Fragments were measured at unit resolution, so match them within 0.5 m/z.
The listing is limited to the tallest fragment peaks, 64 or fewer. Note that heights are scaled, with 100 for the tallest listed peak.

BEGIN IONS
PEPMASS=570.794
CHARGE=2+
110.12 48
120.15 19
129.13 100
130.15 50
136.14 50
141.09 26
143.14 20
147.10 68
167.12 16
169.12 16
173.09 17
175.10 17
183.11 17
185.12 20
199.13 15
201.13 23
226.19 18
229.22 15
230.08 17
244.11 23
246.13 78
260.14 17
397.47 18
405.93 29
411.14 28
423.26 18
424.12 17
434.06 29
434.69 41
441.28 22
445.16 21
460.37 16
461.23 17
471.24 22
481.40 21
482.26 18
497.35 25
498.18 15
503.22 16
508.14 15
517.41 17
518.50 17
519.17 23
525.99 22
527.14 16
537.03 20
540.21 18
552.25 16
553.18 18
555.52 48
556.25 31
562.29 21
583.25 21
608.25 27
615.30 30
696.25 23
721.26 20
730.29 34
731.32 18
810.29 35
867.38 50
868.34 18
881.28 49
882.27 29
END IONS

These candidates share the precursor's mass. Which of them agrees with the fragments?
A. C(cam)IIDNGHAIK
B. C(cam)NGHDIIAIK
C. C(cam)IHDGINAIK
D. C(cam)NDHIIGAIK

C(cam)IHDGINAIK, listed as C. Matched fragment ions of the b and y series: 9 for A, 8 for B, 16 for C and 9 for D.

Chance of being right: 99%
Ions assigned: 110.12 -> immonium H | 129.13 -> y1-H2O+ | 147.10 -> y1+ | 246.13 -> a2+ | 260.14 -> y2+ | 411.14 -> b3+ | 434.69 -> y8++ | 445.16 -> y4+ | 508.14 -> b4-H2O+ | 525.99 -> b4+ | 583.25 -> b5+ | 615.30 -> y6+ | 696.25 -> b6+ | 730.29 -> y7+ | 731.32 -> y7+ M+1 | 810.29 -> b7+ | 867.38 -> y8+ | 868.34 -> y8+ M+1 | 881.28 -> b8+ | 882.27 -> b8+ M+1